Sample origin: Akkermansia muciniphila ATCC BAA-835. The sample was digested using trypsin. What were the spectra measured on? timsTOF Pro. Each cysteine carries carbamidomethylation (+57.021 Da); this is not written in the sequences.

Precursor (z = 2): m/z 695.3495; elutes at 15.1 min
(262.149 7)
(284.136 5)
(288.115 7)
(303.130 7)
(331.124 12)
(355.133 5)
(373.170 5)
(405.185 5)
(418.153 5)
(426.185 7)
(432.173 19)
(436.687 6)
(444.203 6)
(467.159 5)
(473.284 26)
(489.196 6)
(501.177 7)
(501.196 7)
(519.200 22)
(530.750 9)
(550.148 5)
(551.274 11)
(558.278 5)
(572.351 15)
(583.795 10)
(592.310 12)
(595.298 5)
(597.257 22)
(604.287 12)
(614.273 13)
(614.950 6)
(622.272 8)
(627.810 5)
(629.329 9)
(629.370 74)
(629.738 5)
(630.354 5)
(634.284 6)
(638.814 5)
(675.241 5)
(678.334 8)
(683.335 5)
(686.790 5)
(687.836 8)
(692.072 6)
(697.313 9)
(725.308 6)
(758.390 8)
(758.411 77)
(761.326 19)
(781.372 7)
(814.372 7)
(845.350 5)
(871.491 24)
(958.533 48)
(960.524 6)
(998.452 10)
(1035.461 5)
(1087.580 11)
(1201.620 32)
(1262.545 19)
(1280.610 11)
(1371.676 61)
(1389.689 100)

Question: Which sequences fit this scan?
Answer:
  TSNESLEGVNLAR: very strong, 99%

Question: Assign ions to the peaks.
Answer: y4 at 473.284; y5 at 572.351; y6 at 629.370; y7 at 758.411; y8 at 871.491; y9 at 958.533; y10 at 1087.580; y11 at 1201.620; b3 at 303.130; b4 at 432.173; b5 at 519.200; b7 at 761.326; y11-H2O++ at 592.310; b5-H2O at 501.196; b6-H2O at 614.273; parent at 1389.689; SNE internal at 331.124; SNES internal at 418.153

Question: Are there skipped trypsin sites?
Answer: None were missed.

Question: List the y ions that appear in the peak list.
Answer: y4, y5, y6, y7, y8, y9, y10 and y11.

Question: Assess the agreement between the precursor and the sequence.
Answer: Since the calculated m/z is 695.3521, the error works out to -3.7 ppm.